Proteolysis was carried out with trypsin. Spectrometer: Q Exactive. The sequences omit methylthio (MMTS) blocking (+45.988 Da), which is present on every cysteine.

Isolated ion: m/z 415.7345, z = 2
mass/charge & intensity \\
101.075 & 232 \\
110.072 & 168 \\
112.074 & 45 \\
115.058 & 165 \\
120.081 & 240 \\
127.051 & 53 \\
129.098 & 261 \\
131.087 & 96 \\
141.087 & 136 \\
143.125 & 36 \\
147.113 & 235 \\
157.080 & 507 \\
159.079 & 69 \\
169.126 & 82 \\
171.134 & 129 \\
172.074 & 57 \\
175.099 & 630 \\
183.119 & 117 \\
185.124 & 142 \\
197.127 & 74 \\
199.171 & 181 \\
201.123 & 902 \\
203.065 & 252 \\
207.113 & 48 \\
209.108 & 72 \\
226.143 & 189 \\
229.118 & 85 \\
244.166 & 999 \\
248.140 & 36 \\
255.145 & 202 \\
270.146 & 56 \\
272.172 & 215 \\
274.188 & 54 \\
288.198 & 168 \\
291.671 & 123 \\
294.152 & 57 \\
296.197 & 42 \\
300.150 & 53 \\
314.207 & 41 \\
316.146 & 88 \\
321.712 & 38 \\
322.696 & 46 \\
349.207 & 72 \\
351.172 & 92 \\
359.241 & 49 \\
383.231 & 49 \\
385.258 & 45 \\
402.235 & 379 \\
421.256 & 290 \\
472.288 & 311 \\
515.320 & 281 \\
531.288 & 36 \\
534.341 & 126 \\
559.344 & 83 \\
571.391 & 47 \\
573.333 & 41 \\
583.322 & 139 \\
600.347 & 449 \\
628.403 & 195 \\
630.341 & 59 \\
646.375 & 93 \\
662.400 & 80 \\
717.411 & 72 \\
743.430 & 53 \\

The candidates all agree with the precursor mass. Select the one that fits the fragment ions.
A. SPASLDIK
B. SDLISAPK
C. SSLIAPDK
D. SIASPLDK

SDLISAPK, choice B. b and y ions matched to peaks: 3 for A, 8 for B, 2 for C and 4 for D.

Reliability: almost certain
Annotated peaks: 147.113: y(1); 203.065: b(2); 244.166: y(2); 296.197: internal LIS-H2O; 314.207: internal LIS; 316.146: b(3); 402.235: y(4); 515.320: y(5); 628.403: y(6); 743.430: y(7)